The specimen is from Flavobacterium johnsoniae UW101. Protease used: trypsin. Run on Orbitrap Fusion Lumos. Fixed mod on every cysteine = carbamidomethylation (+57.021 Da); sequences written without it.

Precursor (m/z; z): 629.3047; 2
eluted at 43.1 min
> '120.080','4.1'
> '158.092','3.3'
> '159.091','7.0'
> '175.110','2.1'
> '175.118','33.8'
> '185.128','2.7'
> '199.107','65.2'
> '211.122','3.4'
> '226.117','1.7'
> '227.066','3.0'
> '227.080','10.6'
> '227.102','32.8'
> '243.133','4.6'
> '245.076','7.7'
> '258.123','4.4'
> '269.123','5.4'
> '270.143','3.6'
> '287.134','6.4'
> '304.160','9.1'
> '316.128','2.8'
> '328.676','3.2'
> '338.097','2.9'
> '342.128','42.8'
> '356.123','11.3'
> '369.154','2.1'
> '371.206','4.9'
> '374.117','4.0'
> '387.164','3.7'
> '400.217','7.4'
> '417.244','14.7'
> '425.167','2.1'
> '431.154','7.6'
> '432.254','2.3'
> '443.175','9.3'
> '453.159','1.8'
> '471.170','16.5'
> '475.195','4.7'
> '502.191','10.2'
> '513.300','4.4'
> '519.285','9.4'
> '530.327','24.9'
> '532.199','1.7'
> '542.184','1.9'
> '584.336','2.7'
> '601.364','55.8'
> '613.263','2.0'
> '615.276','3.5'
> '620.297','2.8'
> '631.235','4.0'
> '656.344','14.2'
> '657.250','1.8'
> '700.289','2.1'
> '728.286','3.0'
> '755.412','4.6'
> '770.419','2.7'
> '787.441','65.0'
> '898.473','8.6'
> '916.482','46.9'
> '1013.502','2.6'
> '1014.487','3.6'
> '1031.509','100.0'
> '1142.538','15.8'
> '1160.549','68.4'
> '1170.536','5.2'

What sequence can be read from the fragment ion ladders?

The precursor at m/z 629.3047, charge 2+, has a neutral mass of 1256.595 Da.

Start at 19.018 (water plus a proton) and follow the y series from the C-terminus:
y1 175.118: +156.100 = R
y2 304.160: +129.042 = E
y3 417.244: +113.084 = L/I
y4 530.327: +113.083 = L/I
y5 601.364: +71.037 = A
y6 787.441: +186.077 = W
y7 916.482: +129.041 = E
y8 1031.509: +115.027 = D
y9 1160.549: +129.040 = E
From the final y ion to the whole peptide (MH+): 97.05 = P

b ladder, read from the N-terminal end, beginning with a proton (1.007):
b2 227.102: +226.095 = maybe E + P; order not shown
b3 342.128: +115.026 = D
b4 471.170: +129.042 = E
b5 657.250: +186.080 = W
b6 728.286: +71.036 = A

The spectrum matches PEDEWALLER, whose calculated mass is 1256.604 Da. These steps cannot tell L from I.

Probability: 99%
Labelled peaks: 175.12 = y1 +R | 304.16 = y2 +E | 417.24 = y3 +L | 530.33 = y4 +L | 601.36 = y5 +A | 787.44 = y6 +W | 916.48 = y7 +E | 1031.51 = y8 +D | 1160.55 = y9 +E | 227.10 = b2 +PE | 342.13 = b3 +D | 471.17 = b4 +E | 657.25 = b5 +W | 728.29 = b6 +A | 158.09 = y1-17 | 287.13 = y2-17 | 400.22 = y3-17 | 513.30 = y4-17 | 584.34 = y5-17 | 770.42 = y6-17 | 898.47 = y7-18 | 1013.50 = y8-18 | 1014.49 = y8-17 | 1142.54 = y9-18 | 453.16 = b4-18 | 199.11 = a2 | 443.18 = a4 | 700.29 = a6 | 620.30 = precursor-18^2 | 185.13 = int(AL) | 227.07 = int(ED-18) | 243.13 = int(LE) | 245.08 = int(ED) | 258.12 = int(WA) | 316.13 = int(EW) | 369.15 = int(EWA-18) | 371.21 = int(WAL) | 374.12 = int(EDE) | 387.16 = int(EWA) | 431.15 = int(DEW) | 502.19 = int(DEWA) | 159.09 = immonium W